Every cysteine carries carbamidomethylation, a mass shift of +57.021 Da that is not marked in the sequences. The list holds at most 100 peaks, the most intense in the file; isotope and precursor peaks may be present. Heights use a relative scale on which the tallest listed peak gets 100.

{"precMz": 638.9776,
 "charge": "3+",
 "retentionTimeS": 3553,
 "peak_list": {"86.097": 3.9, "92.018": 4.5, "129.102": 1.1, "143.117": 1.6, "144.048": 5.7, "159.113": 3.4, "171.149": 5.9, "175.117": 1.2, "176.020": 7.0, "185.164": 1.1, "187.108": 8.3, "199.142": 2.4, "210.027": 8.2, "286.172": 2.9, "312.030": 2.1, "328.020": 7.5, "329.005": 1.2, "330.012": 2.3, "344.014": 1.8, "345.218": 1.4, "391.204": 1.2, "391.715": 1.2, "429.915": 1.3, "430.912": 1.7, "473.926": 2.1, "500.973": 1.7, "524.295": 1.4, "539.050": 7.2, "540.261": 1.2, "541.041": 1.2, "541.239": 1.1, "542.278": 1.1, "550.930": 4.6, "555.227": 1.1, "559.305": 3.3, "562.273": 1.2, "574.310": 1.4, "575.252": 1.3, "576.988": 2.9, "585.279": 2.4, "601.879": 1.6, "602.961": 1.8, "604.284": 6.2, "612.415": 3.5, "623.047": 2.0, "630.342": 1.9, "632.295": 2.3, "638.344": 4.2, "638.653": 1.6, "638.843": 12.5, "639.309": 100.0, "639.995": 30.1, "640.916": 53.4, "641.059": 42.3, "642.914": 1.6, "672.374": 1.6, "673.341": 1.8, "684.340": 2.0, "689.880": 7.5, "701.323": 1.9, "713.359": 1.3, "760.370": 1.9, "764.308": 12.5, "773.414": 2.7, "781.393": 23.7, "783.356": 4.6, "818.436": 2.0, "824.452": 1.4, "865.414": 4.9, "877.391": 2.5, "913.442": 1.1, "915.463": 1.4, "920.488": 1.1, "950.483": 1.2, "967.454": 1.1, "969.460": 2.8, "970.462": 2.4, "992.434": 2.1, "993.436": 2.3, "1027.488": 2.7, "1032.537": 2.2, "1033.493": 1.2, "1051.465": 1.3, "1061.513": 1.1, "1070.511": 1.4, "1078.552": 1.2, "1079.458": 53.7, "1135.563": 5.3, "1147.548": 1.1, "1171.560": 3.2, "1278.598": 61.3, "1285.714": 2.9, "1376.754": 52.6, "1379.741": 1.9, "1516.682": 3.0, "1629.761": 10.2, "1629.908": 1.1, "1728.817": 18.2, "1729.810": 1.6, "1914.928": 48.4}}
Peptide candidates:
1. SVVLDTETTGMPVTDGHR, probability 99%
Modifications: none
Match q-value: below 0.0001
What each peak is: p at 1914.93 | y7 at 781.39 | y16 at 1728.82 | y15 at 1629.76 | b2 at 187.11 | immonium L/I at 86.10 | a2 at 159.11 | y11 at 1171.56 | y14 at 1516.68 | b3 at 286.17 | y9 at 969.46 | y5 at 585.28 | y9 M+1 at 970.46 | y6 at 684.34 | y13^2 at 701.32 | y16 M+1 at 1729.81 | y10 at 1070.51 | y7^2 at 391.20 | y1 at 175.12

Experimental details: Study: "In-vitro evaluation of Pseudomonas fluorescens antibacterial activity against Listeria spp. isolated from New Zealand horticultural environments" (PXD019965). Biological source: Pseudomonas fluorescens. Pseudomonas fluorescens isolates from an apple packhouse that inhibit Listeria on solid media were profiled by whole-cell lysate proteomics to compare secretion system proteins, especially the type VI secretion system, among strains. Four strains were analysed. Protease used: trypsin. Analysis was carried out on TripleTOF 6600.